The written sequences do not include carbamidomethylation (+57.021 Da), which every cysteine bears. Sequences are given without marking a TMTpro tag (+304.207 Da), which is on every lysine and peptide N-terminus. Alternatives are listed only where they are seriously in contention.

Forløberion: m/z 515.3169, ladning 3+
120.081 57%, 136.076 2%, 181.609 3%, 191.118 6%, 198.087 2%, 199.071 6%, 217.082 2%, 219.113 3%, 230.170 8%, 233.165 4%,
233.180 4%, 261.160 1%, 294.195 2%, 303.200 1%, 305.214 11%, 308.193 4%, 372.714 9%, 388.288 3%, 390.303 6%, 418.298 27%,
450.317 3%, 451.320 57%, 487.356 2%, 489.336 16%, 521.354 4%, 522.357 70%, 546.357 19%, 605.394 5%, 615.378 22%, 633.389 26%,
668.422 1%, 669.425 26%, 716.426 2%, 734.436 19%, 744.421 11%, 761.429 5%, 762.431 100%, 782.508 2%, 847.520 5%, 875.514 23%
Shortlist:
1) LAGSELFAK (prob. 99%)
Modifications: only the fixed ones | Calculated monoisotopic mass: 1542.9267 Da | Precursor error: +1.4 ppm | Species: Homo sapiens | Precursor neutral mass: 1542.929 Da | Order not shown by the fragments: none
Identified fragments:
120.081 57% <Imm-F>, 136.076 2% <n/a>, 181.609 3% <n/a>, 191.118 6% <internal FA-CO>, 198.087 2% <n/a>, 199.071 6% <internal SE-H2O>, 217.082 2% <internal SE>, 219.113 3% <internal FA>, 230.170 8% <n/a>, 233.165 4% <internal LF-CO>,
233.180 4% <n/a>, 261.160 1% <internal LF>, 294.195 2% <n/a>, 303.200 1% <n/a>, 305.214 11% <intact tag>, 308.193 4% <n/a>, 372.714 9% <n/a>, 388.288 3% <n/a>, 390.303 6% <a1>, 418.298 27% <b1>,
450.317 3% <n/a>, 451.320 57% <y1>, 487.356 2% <n/a>, 489.336 16% <b2>, 521.354 4% <n/a>, 522.357 70% <y2>, 546.357 19% <b3>, 605.394 5% <a4>, 615.378 22% <b4-H2O>, 633.389 26% <b4>,
668.422 1% <n/a>, 669.425 26% <y3>, 716.426 2% <n/a>, 734.436 19% <a5>, 744.421 11% <b5-H2O>, 761.429 5% <n/a>, 762.431 100% <b5>, 782.508 2% <y4>, 847.520 5% <a6>, 875.514 23% <b6>

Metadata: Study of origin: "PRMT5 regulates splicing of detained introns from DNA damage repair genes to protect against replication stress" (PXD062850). Origin (species): Homo sapiens. Peptides were generated by digestion with trypsin. Instrument = Orbitrap Eclipse; fragmentation = HCD.